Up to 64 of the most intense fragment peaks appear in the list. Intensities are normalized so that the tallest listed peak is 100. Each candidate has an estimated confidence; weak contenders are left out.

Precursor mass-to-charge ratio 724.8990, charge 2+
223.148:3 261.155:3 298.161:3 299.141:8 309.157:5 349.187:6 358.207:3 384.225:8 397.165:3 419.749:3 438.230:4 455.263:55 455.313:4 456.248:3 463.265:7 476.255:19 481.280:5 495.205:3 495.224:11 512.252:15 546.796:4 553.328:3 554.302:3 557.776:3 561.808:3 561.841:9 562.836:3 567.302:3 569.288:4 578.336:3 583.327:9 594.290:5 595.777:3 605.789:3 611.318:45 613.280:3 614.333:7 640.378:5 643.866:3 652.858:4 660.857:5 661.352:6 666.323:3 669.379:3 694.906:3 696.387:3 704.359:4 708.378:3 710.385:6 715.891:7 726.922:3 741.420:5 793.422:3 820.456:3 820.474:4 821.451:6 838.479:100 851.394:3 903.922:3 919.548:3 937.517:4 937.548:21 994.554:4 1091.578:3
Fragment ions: 261.155 [y2], 299.141 [a2], 309.157 [int PPN], 349.187 [int YK(cam)], 358.207 [y3], 384.225 [int PTGK], 419.749 [y8++], 438.230 [y4-NH3], 455.263 [y4], 481.280 [int PTGKP], 495.224 [b3-NH3], 512.252 [b3], 553.328 [y10-NH3++], 561.841 [y10++], 583.327 [a4], 594.290 [b4-NH3], 611.318 [b4], 640.378 [y6], 708.378 [b5], 715.891 [prec-H2O++], 741.420 [y7], 820.474 [y8-H2O], 821.451 [y8-NH3], 838.479 [y8], 919.548 [y9-H2O], 937.548 [y9], 994.554 [b8], 1091.578 [b9]
Sequences that fit:
- YYK(cam)VPTGKPPNK [80%]
- (cam)-YYKVPTGKPPNK [10%]
The doubt is over which residue is modified.

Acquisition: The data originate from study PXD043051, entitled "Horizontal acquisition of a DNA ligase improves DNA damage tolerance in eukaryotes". The sample under study is from Adineta vaga. Recorded for this sample: material: whole animal soluble protein extract. Proteins were cut into peptides with trypsin. These spectra were measured on timsTOF Pro.